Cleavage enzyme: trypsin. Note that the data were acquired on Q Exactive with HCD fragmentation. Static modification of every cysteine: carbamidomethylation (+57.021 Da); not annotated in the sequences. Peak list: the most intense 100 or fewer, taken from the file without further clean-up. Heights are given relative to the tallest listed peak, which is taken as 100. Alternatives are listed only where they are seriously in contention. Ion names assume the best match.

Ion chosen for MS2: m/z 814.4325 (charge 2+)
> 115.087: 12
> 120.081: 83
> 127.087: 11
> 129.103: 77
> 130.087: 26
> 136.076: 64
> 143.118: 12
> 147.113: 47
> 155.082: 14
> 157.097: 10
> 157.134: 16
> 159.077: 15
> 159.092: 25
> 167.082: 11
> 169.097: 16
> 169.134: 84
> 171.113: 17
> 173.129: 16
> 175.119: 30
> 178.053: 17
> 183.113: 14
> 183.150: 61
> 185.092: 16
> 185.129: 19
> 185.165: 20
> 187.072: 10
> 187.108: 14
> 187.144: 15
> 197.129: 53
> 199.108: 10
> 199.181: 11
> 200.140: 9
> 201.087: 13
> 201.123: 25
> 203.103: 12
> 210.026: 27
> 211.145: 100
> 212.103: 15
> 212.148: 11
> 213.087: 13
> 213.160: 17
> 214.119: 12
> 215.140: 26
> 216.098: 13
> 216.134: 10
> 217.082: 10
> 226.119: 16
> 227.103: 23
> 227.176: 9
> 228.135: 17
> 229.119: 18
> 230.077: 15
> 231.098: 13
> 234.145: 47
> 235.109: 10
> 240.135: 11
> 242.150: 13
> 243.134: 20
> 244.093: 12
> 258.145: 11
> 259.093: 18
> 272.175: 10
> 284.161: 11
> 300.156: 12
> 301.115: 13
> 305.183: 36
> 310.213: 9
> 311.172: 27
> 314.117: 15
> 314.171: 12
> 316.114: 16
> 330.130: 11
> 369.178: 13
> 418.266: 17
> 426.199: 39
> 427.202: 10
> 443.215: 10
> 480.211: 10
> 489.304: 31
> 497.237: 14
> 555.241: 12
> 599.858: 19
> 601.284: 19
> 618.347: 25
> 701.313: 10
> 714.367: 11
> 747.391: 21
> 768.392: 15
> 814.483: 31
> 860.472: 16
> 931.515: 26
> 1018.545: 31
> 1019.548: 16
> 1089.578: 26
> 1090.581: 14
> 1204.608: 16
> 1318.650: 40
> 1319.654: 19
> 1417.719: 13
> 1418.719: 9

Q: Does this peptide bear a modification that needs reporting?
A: No, none.

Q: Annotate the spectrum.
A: 147.11 -> y1 +K | 234.15 -> y2 +S | 305.18 -> y3 +A | 418.27 -> y4 +L | 489.30 -> y5 +A | 618.35 -> y6 +E | 747.39 -> y7 +E | 860.47 -> y8 +L | 931.52 -> y9 +A | 1018.55 -> y10 +S | 1089.58 -> y11 +A | 1204.61 -> y12 +D | 1318.65 -> y13 +N | 1417.72 -> y14 +V | 211.15 -> b2 +LP | 310.21 -> b3 +V | 768.39 -> b8 | 129.10 -> y1-18 | 130.09 -> y1-17 | 216.13 -> y2-18 | 183.15 -> a2 | 301.12 -> int NDA | 311.17 -> int PVN | 314.17 -> int ALE | 330.13 -> int EEA | 426.20 -> int PVND | 443.22 -> int ALEE | 497.24 -> int PVNDA | 212.15 -> b2 isotope | 427.20 -> int PVND isotope | 1019.55 -> y10 isotope | 1090.58 -> y11 isotope | 1319.65 -> y13 isotope | 1418.72 -> y14 isotope

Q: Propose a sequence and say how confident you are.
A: LPVNDASALEEALASK
ID confidence: very strong, 99%
Other candidates: n/a